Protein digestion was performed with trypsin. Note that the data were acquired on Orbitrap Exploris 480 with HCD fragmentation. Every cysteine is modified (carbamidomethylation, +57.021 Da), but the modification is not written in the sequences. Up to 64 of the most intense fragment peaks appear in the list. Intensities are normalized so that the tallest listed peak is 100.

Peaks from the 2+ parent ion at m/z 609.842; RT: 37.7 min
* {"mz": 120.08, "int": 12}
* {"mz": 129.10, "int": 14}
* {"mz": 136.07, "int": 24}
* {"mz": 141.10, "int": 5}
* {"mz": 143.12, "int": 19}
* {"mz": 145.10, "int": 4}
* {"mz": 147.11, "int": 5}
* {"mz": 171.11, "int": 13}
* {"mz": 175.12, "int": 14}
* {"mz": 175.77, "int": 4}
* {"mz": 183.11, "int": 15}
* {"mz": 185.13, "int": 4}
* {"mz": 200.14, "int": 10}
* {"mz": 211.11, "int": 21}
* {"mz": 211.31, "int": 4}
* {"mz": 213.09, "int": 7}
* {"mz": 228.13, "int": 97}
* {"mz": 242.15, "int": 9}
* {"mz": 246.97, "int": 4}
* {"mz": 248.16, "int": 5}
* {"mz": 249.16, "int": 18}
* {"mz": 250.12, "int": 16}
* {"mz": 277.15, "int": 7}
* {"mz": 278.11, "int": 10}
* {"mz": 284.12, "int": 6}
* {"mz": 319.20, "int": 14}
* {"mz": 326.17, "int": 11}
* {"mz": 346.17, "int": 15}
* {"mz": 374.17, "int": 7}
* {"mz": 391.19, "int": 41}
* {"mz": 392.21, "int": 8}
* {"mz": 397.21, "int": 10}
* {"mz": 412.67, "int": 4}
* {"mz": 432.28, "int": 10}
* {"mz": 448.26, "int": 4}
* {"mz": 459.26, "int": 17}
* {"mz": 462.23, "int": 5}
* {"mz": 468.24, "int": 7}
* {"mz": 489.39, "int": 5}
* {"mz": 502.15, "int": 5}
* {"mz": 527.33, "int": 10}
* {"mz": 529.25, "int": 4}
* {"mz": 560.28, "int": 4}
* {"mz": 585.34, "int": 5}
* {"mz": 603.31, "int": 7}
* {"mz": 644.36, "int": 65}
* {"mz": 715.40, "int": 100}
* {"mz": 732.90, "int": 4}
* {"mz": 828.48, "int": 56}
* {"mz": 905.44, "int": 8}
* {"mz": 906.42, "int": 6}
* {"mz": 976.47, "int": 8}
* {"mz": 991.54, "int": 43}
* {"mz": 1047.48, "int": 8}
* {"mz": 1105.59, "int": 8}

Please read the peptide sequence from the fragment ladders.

Converting the precursor at m/z 609.842 (2+) to neutral mass gives 1217.669 Da.

Beginning at water plus a proton (19.018), read the y ions from the C-terminus:
y1 147.11: +128.09 = K
y2 248.16: +101.05 = T
y3 319.20: +71.04 = A
y4 432.28: +113.08 = L/I
y6 644.36: +212.08 = possibly D + P
y7 715.40: +71.04 = A
y8 828.48: +113.08 = L/I
y9 991.54: +163.06 = Y
y10 1105.59: +114.05 = N
Subtracting the last y ion from MH+: 113.09 = L/I

The b series goes from the N-terminus, and its starting value is a proton (1.007):
b2 228.13: +227.12 = possibly A + R, or L/I + N, or Q + V
b3 391.19: +163.06 = Y

What the steps support is LNYLA{212.08}LATK; they leave the rest open. I and L are not distinguished.

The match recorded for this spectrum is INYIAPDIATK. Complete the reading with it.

Gap 212.08 -> PD (212.080)
The peptide's calculated mass is 1217.666 Da.

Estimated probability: 0.99
Peak labels:
- y_1, 147.11
- y_2, 248.16
- y_3, 319.20
- y_4, 432.28
- y_6, 644.36
- y_7, 715.40
- y_8, 828.48
- y_9, 991.54
- y_10, 1105.59
- b_2, 228.13
- b_3, 391.19
- y_1-H2O, 129.10
- b_2-NH3, 211.11
- b_3-NH3, 374.17
- a_2, 200.14
- int(IA), 185.13
- int(PD), 213.09
- int(YI-CO), 249.16
- int(NY-CO), 250.12
- int(YI), 277.15
- int(NY), 278.11
- int(APD), 284.12
- int(PDI), 326.17
- int(IAPD), 397.21
- int(NYIA), 462.23
- imm Y, 136.07